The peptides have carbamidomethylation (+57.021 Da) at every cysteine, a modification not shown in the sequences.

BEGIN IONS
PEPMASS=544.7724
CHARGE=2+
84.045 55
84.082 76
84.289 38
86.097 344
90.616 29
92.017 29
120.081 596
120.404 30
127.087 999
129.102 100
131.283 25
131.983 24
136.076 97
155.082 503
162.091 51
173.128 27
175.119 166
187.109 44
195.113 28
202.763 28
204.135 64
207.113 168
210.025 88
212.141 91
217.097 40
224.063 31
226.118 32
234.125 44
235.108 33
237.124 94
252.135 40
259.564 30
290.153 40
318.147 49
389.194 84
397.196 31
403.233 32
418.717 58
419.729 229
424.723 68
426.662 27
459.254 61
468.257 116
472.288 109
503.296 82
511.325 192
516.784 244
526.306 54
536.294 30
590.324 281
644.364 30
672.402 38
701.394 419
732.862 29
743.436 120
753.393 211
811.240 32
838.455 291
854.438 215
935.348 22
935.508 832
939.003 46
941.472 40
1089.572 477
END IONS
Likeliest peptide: FSTYSTNLR - secure
PTMs: none
Formula: C48H73N13O16
Calculated mass: 1087.5298 Da
Mass error: +0.4 ppm
Bond coverage: 6 of 8
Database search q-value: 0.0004
Residues whose order the peaks leave open: T6-L8
Peak identities:
175.119	y1+
503.296	y4+
590.324	y5+
753.393	y6+
854.438	y7+
941.472	y8+
235.108	b2+
418.717	y7-H2O++
217.097	b2-H2O+
318.147	b3-H2O+
207.113	a2+
86.097	immonium L/I
120.081	immonium F
136.076	immonium Y

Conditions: Material from Arabidopsis thaliana was analysed. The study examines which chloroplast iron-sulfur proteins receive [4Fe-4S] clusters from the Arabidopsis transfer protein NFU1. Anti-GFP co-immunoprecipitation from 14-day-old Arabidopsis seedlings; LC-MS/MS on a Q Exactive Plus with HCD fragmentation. Sample details: material: seedlings; time: 14 days; extract: anti-GFP co-immunoprecipitate. For digestion, trypsin was used. Note that fragments of known charge are reported as if singly charged.